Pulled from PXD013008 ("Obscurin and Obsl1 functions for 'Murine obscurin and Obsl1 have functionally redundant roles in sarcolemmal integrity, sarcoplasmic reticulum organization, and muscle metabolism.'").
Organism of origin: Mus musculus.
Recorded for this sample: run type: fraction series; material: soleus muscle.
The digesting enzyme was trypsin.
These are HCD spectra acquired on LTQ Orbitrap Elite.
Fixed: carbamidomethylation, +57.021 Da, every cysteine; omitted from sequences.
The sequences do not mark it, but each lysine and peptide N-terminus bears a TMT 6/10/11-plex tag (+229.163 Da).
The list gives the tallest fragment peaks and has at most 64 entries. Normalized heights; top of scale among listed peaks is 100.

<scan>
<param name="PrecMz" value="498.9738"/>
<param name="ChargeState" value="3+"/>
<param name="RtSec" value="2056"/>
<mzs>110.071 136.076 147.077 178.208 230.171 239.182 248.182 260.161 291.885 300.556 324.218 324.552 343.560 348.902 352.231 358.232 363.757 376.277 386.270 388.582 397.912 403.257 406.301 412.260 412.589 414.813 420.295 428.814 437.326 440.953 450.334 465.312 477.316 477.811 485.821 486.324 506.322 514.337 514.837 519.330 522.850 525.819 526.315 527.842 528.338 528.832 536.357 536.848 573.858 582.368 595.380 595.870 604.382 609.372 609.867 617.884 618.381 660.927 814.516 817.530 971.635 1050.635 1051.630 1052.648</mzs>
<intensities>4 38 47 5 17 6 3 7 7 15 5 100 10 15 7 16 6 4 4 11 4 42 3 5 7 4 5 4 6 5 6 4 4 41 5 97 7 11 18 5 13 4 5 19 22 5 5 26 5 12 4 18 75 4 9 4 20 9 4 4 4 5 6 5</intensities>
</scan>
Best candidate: RKLDTYLQ 99%
Elemental formula: C62[13C]8H117N15[15N]2O18 | Calculated mass: 1493.8972 Da | Share of listed intensity explained: 42% | Bonds covered: 6 of 7 | Observed mass: 1493.900 Da
Peak labels:
b4 2+: 486.32
y1: 147.08
b4-NH3 2+: 477.81
Y immonium: 136.08
b5 2+: 536.85
b5-NH3 2+: 528.34
b6 2+: 618.38
b5-H2O 2+: 527.84
intact tag: 230.17
b6-NH3 2+: 609.87
y2: 260.16
b2-NH3 2+: 363.76
b3-NH3 2+: 420.30
b1: 386.27
b6-H2O 2+: 609.37
b3 2+: 428.81
b4: 971.64
b4-H2O 2+: 477.32